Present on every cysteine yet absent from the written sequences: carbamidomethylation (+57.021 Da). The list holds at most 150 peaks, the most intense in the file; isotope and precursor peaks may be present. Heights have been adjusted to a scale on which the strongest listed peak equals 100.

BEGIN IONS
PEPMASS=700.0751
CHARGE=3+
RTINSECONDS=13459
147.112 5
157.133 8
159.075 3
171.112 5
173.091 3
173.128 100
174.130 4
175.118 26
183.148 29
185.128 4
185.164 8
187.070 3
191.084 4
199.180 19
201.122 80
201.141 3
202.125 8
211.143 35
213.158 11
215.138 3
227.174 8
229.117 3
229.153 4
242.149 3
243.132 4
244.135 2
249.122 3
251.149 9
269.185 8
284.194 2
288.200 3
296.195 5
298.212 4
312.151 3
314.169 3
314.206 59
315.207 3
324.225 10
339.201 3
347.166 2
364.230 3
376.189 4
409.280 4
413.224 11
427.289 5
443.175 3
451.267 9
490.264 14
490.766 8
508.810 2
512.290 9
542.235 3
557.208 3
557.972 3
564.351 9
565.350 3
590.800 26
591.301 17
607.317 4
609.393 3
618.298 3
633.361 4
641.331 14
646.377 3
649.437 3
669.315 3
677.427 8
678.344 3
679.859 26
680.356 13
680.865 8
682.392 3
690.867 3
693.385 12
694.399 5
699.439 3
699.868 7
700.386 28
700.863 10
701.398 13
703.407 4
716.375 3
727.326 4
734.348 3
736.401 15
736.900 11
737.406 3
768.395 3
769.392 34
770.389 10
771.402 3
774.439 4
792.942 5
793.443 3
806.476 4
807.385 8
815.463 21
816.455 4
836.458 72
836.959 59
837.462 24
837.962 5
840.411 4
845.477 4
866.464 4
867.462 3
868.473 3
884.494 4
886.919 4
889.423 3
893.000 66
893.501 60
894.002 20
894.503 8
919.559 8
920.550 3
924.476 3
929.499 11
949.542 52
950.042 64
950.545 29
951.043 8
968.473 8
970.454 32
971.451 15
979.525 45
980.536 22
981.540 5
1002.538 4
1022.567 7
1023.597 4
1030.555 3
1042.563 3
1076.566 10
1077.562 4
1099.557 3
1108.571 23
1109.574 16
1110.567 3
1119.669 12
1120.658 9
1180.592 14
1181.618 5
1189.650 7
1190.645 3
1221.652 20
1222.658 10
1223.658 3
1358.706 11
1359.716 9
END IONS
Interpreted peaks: a2 173.128, a2 isotope 174.130, y1 175.118, int(PI-CO) 183.148, int(LL-CO) 199.180, b2 201.122, b2 isotope 202.125, int(PI) 211.143, int(LE-CO) 215.138, int(LL) 227.174, int(EV) 229.117, int(IQ) 242.149, int(LE) 243.132, int(LH) 251.149, b3-H2O 296.195, b3 314.206, b3 isotope 315.207, int(PIQ) 339.201, int(ILH) 364.230, y6-H2O++ 376.189, b4-H2O 409.280, y3 413.224, b4 427.289, int(SILH) 451.267, y8++ 490.264, y8++ isotope 490.766, y4 512.290, b6-H2O 609.393, y16+++ 633.361, y5 641.331, y11++ 679.859, y11++ isotope 680.356, precursor-NH3+++ 694.399, y12++ 736.401, y12++ isotope 736.900, y12++ 2nd isotope 737.406, y6 769.392, y6 isotope 770.389, y13++ 792.942, y13++ isotope 793.443, y14++ 836.458, y14++ isotope 836.959, y14++ 2nd isotope 837.462, y14++ 3rd isotope 837.962, y15-NH3++ 884.494, y15++ 893.000, y15++ isotope 893.501, y15++ 2nd isotope 894.002, y15++ 3rd isotope 894.503, y16++ 949.542, y16++ isotope 950.042, y16++ 2nd isotope 950.545, y16++ 3rd isotope 951.043, y8 979.525, y8 isotope 980.536, y8 2nd isotope 981.540, y9 1108.571, y9 isotope 1109.574, b10 1119.669, y10 1221.652, y10 isotope 1222.658, y10 2nd isotope 1223.658, y11 1358.706, y11 isotope 1359.716
Best hit: SLLISILHLEPIQEVTHR, fairly confident
Modified residues: none; Molecular formula: C95H160N26O27; Monoisotopic mass: 2097.1946 Da; Error: +4.2 ppm; Measured neutral mass: 2097.203 Da; Order taken from the database: S1-L2, P11-I12, T16-H17

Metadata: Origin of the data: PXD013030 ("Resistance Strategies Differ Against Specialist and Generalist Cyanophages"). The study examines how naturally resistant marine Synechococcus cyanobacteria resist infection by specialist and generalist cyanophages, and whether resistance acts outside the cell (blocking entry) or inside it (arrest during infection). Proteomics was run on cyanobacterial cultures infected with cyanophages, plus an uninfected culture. Conditions of this sample: organism: Synechococcus; treatment: cyanophage infection. Enzymatic digestion was performed using trypsin. Acquired on Q Exactive with HCD.